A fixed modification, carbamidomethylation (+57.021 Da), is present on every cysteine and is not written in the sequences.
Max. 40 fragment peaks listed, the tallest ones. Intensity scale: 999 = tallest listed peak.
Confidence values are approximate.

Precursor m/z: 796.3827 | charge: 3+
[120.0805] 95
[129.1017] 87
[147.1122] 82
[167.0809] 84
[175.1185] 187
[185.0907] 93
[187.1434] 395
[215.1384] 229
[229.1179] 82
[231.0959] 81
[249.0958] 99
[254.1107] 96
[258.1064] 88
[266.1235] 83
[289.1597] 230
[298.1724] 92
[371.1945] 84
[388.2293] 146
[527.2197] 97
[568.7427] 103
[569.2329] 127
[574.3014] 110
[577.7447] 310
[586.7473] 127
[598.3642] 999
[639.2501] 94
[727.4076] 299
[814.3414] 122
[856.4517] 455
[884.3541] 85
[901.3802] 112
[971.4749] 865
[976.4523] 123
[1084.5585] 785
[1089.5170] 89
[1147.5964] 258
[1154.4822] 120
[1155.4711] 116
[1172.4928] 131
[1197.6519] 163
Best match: QHQDFSASSTTILDEEPIVNR
How sure: 99%
PTMs: none
Chemical formula: C101H159N29O38
Theoretical neutral mass: 2386.1401 Da
Error: -5.8 ppm
Matched intensity: 72%
Source protein: U4/U6.U5 tri-snRNP-associated protein 1 (Sart1, Q9Z315)
Residues: 622-642
Organism: Mus musculus
Residues the ladder does not order: Q1-H2, Q3-A7, S9-T11, P17-I18
Fragment annotation: 120.0805 [F immonium], 175.1185 [y1], 187.1434 [TI-CO internal], 215.1384 [TI internal], 229.1179 [LD internal], 249.0958 [b2-NH3], 266.1235 [b2], 289.1597 [y2], 388.2293 [y3], 586.7473 [b11-H2O^2+], 598.3642 [y5], 639.2501 [b5-NH3], 727.4076 [y6], 814.3414 [b7], 856.4517 [y7], 884.3541 [b8-NH3], 901.3802 [b8], 971.4749 [y8], 1084.5585 [y9], 1172.4928 [b11-H2O], 1197.6519 [y10]

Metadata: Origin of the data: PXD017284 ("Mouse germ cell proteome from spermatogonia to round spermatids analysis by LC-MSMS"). Source organism: Mus musculus. Experimental condition: material: male germ cells; fraction: fraction 1. The digesting enzyme was trypsin. Fragmentation: HCD; instrument: Q Exactive HF.